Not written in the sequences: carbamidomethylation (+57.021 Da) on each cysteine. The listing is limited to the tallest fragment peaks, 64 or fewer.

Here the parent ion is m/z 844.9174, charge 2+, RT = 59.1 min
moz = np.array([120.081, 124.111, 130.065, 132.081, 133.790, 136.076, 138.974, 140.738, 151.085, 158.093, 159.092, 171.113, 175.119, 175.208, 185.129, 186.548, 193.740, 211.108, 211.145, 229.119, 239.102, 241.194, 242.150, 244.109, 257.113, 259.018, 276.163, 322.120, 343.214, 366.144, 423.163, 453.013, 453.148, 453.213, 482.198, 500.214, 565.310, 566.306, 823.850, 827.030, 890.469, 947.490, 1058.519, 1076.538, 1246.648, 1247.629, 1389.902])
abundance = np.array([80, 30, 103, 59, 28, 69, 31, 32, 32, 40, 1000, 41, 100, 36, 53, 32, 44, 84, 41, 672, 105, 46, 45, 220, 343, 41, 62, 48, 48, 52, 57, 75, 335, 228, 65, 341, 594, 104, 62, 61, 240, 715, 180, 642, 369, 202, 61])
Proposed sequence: [Acetyl]-DVWGIEGPIDAAFTR (confidence 0.99)
Modified residues: acetylation on the N-terminus
Formula: C77H113N19O24
Calculated mass: 1687.8206 Da
Share of listed intensity explained: 73%
Bonds covered: 9 of 14
Protein match: Vitronectin (VTN, P04004)
Location: 198-212
Taxon: Homo sapiens
Precursor neutral mass: 1687.820 Da
Explained peaks: 120.081 is F immonium; 158.093 is y(1)-NH3+; 159.092 is W immonium; 171.113 is internal GI; 175.119 is y(1)+; 211.145 is internal PI; 229.119 is a(2)+; 239.102 is b(2)-H2O+; 244.109 is internal WG; 257.113 is b(2)+; 276.163 is y(2)+; 500.214 is b(4)+; 565.310 is y(5)+; 890.469 is y(8)+; 947.490 is y(9)+; 1058.519 is y(10)-H2O+; 1076.538 is y(10)+; 1246.648 is y(12)+

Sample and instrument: The origin of the sample is Homo sapiens. Conditions of this sample: health: Merkel cell carcinoma; material: extracellular vesicles (exosomes) from cell culture; strain: MKL2. Proteins were cut into peptides with trypsin. Fragmentation type: HCD.